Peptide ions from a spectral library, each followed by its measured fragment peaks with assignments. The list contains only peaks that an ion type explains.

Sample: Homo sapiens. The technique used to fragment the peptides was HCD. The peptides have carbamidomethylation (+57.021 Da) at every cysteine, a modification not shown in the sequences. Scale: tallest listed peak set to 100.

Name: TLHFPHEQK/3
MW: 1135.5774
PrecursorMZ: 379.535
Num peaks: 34
110.073 54 imm H
120.082 44 imm F
129.104 20 y1-18
130.088 11 y1-17
147.115 10 y1
187.146 100 a2
207.127 4 int PH-28
215.142 4 b2
235.122 17 int PH
251.153 14 int LH
257.142 30 int HF-28
257.164 4 y2-18
267.113 3 int HE
271.143 9 y4^2
275.174 4 y2
285.138 31 int HF
308.159 18 y7^3
319.670 3 y5^2
334.191 3 b3-18
345.854 3 y8^3
352.202 4 b3
364.166 5 int PHE
373.534 3 p-18^3
386.207 14 y3-18
393.206 3 y6^2
404.219 4 y3
453.227 5 y7-17^2
461.735 36 y7^2
492.225 4 int PHEQ
518.278 3 y8^2
541.281 12 y4
620.321 3 y5-18
638.334 39 y5
785.403 16 y6
Posterior probability: 99%

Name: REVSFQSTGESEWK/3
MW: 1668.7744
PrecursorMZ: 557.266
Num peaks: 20
120.081 100 imm F
129.103 48 y1-18
147.113 36 y1
159.091 11 imm W
189.087 7 int ST
276.135 9 int FQ
301.159 10 b5-18^2
333.193 38 y2
385.221 12 b3
454.244 44 b4-18
472.253 83 b4
549.265 22 y4
591.328 42 a5
619.321 85 b5
678.311 13 y5
735.333 63 y6
747.380 22 b6
816.398 13 b7-18
836.381 20 y7
923.412 54 y8
Posterior probability: 99%